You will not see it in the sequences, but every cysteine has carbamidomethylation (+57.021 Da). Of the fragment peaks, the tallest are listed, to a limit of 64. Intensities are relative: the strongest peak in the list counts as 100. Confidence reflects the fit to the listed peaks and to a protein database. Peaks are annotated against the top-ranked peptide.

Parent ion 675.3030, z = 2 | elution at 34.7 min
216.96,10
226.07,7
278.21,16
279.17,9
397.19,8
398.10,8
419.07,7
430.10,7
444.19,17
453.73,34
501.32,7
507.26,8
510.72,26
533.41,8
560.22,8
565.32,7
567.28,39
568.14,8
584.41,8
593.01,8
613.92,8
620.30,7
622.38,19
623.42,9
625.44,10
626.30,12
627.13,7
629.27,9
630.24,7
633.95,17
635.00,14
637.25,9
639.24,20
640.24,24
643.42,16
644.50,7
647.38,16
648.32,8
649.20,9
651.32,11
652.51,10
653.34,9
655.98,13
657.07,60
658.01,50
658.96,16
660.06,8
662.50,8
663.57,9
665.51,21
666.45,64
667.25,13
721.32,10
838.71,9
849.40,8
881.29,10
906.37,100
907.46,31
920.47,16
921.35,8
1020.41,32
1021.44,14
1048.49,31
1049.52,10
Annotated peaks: 906.37 is y9+, 666.45 is precursor-H2O++, 567.28 is y11++, 453.73 is y9++, 1020.41 is y10+, 907.46 is y9+ isotope, 510.72 is y10++, 444.19 is b4+, 1021.44 is y10+ isotope, 216.96 is b2+, 662.50 is y7+, 419.07 is y5+
Assignment: SELNPM(ox)QDASGGK
ID confidence: strong
Modified residues: oxidation on M6; Formula: C53H88N16O23S; Precursor mass error: -1.1 ppm; Matched intensity: 36%; Bonds covered: 5 of 12; Precursor neutral mass: 1348.591 Da; Order not shown by the fragments: S1-E2, P5-M6, Q7-D8, A9-K13

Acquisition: The protease here was trypsin. Which fragmentation method? CID. Fragment tolerance: 0.5 m/z.